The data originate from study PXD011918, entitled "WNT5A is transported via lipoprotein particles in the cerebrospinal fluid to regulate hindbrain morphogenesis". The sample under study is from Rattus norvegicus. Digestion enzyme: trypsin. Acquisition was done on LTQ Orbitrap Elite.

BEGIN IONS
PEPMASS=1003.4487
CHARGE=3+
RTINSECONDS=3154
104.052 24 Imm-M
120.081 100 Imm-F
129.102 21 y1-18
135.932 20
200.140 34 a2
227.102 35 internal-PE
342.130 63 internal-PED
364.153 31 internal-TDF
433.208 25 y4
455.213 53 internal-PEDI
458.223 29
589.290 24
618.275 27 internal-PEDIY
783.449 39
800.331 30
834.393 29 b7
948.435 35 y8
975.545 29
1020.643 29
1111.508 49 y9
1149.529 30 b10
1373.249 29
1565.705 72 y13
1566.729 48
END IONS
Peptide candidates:
#1 QVTLTC(cam)MVTDFM(ox)PEDIYVEWTNN(deam)GK [moderate]
#2 QVTLTC(cam)MVTDFM(ox)PEDIYVEWTN(deam)NGK [very low]
The site of the modification is ambiguous.